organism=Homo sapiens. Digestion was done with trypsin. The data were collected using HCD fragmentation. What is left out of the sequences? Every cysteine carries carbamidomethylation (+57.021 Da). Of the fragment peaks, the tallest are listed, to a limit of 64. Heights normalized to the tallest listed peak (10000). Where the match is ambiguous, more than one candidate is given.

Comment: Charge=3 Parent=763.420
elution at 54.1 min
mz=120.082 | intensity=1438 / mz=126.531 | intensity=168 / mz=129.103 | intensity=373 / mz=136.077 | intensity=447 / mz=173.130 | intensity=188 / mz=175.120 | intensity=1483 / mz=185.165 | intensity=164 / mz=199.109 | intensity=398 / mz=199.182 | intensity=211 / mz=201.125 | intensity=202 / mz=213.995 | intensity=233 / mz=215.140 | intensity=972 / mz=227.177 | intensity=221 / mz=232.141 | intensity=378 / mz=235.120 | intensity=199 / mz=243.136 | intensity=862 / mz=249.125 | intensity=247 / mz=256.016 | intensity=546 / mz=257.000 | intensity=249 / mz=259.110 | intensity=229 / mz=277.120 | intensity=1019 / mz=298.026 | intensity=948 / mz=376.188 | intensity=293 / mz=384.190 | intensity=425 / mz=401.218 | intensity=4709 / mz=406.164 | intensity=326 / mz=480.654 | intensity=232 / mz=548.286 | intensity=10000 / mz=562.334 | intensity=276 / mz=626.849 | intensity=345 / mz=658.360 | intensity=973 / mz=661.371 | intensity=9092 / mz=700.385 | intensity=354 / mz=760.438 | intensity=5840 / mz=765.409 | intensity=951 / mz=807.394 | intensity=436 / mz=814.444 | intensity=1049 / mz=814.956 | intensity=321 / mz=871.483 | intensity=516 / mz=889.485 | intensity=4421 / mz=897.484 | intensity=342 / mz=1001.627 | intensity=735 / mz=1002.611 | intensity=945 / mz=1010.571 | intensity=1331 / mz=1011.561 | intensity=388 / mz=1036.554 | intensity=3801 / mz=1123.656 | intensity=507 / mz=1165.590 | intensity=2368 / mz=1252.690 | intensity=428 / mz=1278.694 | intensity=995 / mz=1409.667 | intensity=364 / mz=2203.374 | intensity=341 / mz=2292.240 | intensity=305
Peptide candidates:
* TPEKRGDLIIEFEVIFPER 0.99
Mods: none
Explained intensity: 82%
Observed mass: 2287.238 Da
Order taken from the database: T1-P2, E3-L8, P17-E18
Peaks accounted for: 548.286 [y4], 661.371 [y5], 760.438 [y6], 401.218 [y3], 889.485 [y7], 1036.554 [y8], 1165.590 [y9], 175.120 [y1], 120.082 [Imm-F], 1010.571 [b9], 814.444 [b14^2], 277.120 [int EF], 215.140 [int IE-CO], 243.136 [int IE], 1123.656 [b10], 1252.690 [b11], 384.190 [y3-NH3], 199.109 [b2], 700.385 [b12^2], 626.849 [b11^2], 897.484 [b8], 406.164 [int EFE], 376.188 [int FEV], 562.334 [b10^2], 249.125 [int EF-CO], 259.110 [int EF-H2O], 227.177 [int LI], 199.182 [int LI-CO]